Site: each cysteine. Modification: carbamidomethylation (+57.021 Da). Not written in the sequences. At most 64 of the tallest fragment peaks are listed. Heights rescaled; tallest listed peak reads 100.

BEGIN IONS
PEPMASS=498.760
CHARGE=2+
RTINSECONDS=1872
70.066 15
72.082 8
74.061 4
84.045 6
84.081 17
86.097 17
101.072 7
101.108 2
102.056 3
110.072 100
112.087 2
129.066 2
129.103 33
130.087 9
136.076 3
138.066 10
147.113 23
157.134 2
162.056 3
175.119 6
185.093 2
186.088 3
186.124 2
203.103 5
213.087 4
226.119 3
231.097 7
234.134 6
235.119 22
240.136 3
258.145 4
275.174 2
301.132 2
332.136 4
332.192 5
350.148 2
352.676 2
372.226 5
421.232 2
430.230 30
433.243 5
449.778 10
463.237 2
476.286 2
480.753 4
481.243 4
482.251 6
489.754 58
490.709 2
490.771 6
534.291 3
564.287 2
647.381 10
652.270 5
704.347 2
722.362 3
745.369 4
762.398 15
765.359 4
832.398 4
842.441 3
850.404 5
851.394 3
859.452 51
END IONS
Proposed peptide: HPDLTTGQK
Estimated confidence: 99%
Modified residues: none
Calculated monoisotopic mass: 995.5036 Da
Bond coverage: 8 of 8
Protein match: Protein FAM216A (FAM216A, Q8WUB2)
Species: Homo sapiens
Precursor neutral mass: 995.505 Da
Order not shown by the fragments: none
Identified fragments: 70.066 immonium P, 74.061 immonium T, 84.045 immonium Q-NH3, 84.081 immonium K-NH3, 86.097 immonium L/I, 101.072 immonium Q, 101.108 immonium K, 110.072 immonium H, 129.103 y1-H2O, 130.087 y1-NH3, 147.113 y1, 185.093 int. PD-CO, 186.088 int. GQ, 203.103 int. TT, 213.087 int. PD, 235.119 b2, 258.145 y2-NH3, 275.174 y2, 332.136 b3-H2O, 332.192 y3, 350.148 b3, 352.676 b7-H2O(2+), 421.232 y8-H2O(2+), 430.230 y8(2+), 433.243 y4, 463.237 b4, 489.754 precursor-H2O(2+), 534.291 y5, 564.287 b5, 647.381 y6, 704.347 b7-H2O, 745.369 y7-NH3, 762.398 y7, 832.398 b8-H2O, 842.441 y8-NH3, 850.404 b8, 859.452 y8

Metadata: In terms of species, the sample is from Homo sapiens. Sample conditions: material: glioblastoma cell line cells. For these spectra the fragmentation method was HCD.